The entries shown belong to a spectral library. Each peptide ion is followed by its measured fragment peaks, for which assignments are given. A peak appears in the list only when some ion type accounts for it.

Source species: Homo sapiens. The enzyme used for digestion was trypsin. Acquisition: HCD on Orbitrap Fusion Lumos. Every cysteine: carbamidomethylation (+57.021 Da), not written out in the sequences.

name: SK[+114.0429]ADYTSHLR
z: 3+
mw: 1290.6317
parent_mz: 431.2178
MZ: [512.295, 613.343, 136.075, 481.740, 425.263, 776.407, 288.204, 446.221, 962.466, 175.119, 891.430, 388.708, 383.202, 213.134, 187.071, 256.652, 330.176, 472.733, 494.284, 408.235]
rel: [1000, 833, 682, 567, 369, 358, 312, 294, 285, 285, 271, 253, 249, 224, 146, 125, 106, 98, 86, 85]
annotation: ["y4", "y5", "imm. Y", "y8^2", "y3", "y6", "y2", "y7^2", "y8", "y1", "y7", "y6^2", "b3-H2O", "y3^2", "internal AD", "y4^2", "b2", "y8-H2O^2", "y4-H2O", "y3-NH3"]
Probability correct: 0.99